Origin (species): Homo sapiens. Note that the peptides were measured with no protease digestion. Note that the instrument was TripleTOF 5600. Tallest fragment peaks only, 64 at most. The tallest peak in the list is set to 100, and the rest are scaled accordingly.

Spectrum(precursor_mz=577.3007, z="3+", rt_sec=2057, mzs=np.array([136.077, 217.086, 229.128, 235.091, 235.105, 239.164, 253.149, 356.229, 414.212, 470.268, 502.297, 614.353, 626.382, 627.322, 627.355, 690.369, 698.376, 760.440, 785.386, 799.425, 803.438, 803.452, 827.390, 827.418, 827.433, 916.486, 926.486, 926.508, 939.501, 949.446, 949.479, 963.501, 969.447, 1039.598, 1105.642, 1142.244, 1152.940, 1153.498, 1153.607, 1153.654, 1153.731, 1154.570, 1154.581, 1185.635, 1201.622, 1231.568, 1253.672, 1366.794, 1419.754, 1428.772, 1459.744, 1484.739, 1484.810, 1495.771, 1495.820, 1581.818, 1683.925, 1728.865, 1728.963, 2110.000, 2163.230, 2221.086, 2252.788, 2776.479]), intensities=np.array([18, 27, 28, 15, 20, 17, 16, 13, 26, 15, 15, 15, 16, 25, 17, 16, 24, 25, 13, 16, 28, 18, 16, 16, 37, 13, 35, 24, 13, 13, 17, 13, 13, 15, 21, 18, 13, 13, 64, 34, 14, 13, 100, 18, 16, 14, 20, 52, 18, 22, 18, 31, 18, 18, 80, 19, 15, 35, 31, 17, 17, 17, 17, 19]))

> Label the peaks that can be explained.
| m/z | ion |
|---|---|
| 136.077 | immonium Y |
| 217.086 | y2-18 |
| 229.128 | b3^2+ |
| 235.091 | y2 |
| 414.212 | b6^2+ |
| 470.268 | internal LQEV |
| 627.322 | b10^2+ |
| 698.376 | b5 |
| 799.425 | a6 |
| 827.418 | b6 |
| 926.486 | b7 |
| 1039.598 | b8 |
| 1154.581 | b9 |
| 1253.672 | b10 |
| 1366.794 | b11 |
| 1495.771 | b12 |

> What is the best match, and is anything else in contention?
HRYLQEVIDVLETD
How sure: 0.99
Other contenders: nothing close

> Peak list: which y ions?
y2.

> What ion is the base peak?
The peak at m/z 1154.581 belongs to b9, i.e. the first 9 residues (HRYLQEVID), charge 1+.

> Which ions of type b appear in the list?
b3, b5, b6, b7, b8, b9, b10, b11 and b12.

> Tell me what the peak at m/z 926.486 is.
The identity of the m/z 926.486 peak is b7: the first 7 residues (HRYLQEV), charge 1+.